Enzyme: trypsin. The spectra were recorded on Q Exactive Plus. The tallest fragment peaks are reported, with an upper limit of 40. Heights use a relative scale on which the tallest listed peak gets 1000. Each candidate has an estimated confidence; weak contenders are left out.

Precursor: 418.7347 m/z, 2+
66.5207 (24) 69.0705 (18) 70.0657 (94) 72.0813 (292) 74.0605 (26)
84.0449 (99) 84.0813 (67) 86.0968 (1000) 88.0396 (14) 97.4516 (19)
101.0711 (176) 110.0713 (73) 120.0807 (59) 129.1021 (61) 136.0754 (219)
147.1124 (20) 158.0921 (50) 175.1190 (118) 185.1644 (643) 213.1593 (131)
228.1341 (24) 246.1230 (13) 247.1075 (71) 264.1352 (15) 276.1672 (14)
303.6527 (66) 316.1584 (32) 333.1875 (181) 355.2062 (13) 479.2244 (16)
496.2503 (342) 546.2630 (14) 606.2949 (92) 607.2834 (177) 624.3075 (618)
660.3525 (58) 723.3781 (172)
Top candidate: IVQYGTR
Confidence: high, 99%
Mods: none | Molecular formula: C37H61N11O11 | Monoisotopic mass: 835.4552 Da | Backbone bonds with an ion: 6 of 6 | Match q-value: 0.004
Peak labels:
66.5207 (24)(unassigned) 69.0705 (18)(unassigned) 70.0657 (94)(unassigned) 72.0813 (292)(immonium V) 74.0605 (26)(immonium T)
84.0449 (99)(immonium Q-NH3) 84.0813 (67)(unassigned) 86.0968 (1000)(immonium L/I) 88.0396 (14)(unassigned) 97.4516 (19)(unassigned)
101.0711 (176)(immonium Q) 110.0713 (73)(unassigned) 120.0807 (59)(unassigned) 129.1021 (61)(unassigned) 136.0754 (219)(immonium Y)
147.1124 (20)(unassigned) 158.0921 (50)(y1-NH3) 175.1190 (118)(y1) 185.1644 (643)(a2) 213.1593 (131)(b2)
228.1341 (24)(int VQ) 246.1230 (13)(unassigned) 247.1075 (71)(unassigned) 264.1352 (15)(unassigned) 276.1672 (14)(y2)
303.6527 (66)(y5-H2O(2+)) 316.1584 (32)(y3-NH3) 333.1875 (181)(y3) 355.2062 (13)(unassigned) 479.2244 (16)(y4-NH3)
496.2503 (342)(y4) 546.2630 (14)(unassigned) 606.2949 (92)(y5-H2O) 607.2834 (177)(y5-NH3) 624.3075 (618)(y5)
660.3525 (58)(unassigned) 723.3781 (172)(y6)